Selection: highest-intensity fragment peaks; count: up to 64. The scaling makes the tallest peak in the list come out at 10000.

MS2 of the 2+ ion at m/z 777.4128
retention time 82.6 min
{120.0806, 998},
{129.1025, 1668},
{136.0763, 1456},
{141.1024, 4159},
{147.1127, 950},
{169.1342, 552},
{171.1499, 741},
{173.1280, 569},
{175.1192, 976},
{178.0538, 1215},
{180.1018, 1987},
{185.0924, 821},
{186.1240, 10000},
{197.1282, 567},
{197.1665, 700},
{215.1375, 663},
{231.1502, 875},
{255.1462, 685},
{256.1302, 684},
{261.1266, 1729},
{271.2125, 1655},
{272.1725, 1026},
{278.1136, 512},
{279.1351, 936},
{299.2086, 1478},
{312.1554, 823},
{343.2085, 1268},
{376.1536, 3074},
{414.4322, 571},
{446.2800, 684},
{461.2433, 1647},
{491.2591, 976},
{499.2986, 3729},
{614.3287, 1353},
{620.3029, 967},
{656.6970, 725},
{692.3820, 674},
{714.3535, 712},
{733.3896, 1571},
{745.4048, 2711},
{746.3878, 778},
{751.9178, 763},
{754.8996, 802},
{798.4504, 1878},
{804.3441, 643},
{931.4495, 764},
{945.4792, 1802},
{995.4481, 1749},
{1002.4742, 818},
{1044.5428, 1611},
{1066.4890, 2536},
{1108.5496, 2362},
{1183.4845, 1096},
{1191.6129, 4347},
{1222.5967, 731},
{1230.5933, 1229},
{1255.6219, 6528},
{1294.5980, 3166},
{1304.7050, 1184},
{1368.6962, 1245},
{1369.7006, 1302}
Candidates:
#1 K(+57.02)IFYM(+15.99)AIDGVAPR [0.45]
#2 (+57.02)-KIFYM(+15.99)AIDGVAPR [0.45]
Localization is not certain.
From protein: 5'-3' exoribonuclease 1 (XRN1, P22147)
Protein positions: 79-91
Protein's organism: Saccharomyces cerevisiae
Neutral mass: 1552.811 Da
Peaks accounted for (first sequence): imm. F 120.0806, imm. Y 136.0763, y1 175.1192, y2-NH3 255.1462, a2 271.2125, y2 272.1725, b2 299.2086, y3 343.2085, b3 446.2800, y5 499.2986, y6 614.3287, b5-CH4SO 692.3820, y8 798.4504, y9 945.4792, y10 1108.5496, y11-CH4SO 1191.6129, y11 1255.6219, y12-CH4SO 1304.7050, y12 1368.6962, y12 isotope 1369.7006

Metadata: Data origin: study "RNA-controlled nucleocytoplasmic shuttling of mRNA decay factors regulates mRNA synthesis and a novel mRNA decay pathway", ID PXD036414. Organism(s): Saccharomyces cerevisiae. Sample details: treatment: anti-FLAG pull-down (bait Xrn1-FLAG); extract: SDS-PAGE in-gel tryptic digest. Proteins were subjected to digestion with trypsin. The fragmentation method was HCD, and the measurements were made on Q Exactive.